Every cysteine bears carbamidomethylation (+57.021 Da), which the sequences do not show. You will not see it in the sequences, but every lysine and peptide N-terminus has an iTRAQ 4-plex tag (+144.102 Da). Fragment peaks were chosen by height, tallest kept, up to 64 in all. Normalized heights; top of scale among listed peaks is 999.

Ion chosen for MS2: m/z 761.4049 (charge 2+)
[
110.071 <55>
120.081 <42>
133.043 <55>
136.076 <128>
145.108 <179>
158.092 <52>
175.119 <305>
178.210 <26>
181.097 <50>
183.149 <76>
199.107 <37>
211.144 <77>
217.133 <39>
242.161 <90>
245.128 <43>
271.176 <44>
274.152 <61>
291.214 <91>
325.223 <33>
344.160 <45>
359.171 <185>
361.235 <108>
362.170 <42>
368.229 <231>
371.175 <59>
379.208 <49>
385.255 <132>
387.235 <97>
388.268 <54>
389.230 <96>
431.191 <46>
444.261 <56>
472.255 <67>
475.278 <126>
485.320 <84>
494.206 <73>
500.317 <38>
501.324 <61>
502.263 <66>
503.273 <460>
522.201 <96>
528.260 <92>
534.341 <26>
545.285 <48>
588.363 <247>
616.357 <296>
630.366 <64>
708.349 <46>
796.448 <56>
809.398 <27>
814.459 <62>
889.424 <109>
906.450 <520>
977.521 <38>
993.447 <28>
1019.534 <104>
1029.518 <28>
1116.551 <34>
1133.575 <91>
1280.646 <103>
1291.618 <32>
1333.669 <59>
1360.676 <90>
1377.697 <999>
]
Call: PFNLPTYCPLR 0.99
Explained intensity: 64%
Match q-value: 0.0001
Taxon: Mus musculus
Neutral mass: 1520.795 Da
Interpreted peaks:
120.08 imm(F)
133.04 imm(C(cam))
136.08 imm(Y)
145.11 whole tag
158.09 y1-NH3
175.12 y1
181.10 PT-H2O internal
183.15 LP-CO internal
199.11 PT internal
211.14 LP internal
242.16 b1
271.18 y2-NH3
344.16 PTY-H2O internal
361.24 a2
362.17 PTY internal
368.23 y3-NH3
371.18 CPL internal
385.26 y3
389.23 b2
472.26 FNLP internal
475.28 a3
503.27 b3
522.20 PTYC internal
528.26 y4-NH3
545.29 y4
588.36 a4
616.36 b4
708.35 y5
796.45 b6-H2O
809.40 y6
814.46 b6
889.42 y7-NH3
906.45 y7
977.52 b7
1019.53 y8
1116.55 y9-NH3
1133.58 y9
1280.65 y10

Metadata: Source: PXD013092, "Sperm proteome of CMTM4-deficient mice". Source organism: Mus musculus. Recorded for this sample: material: sperm; itraq mix: Cmtm4 knockout and wild type. Enzyme: trypsin. Which instrument? Q Exactive.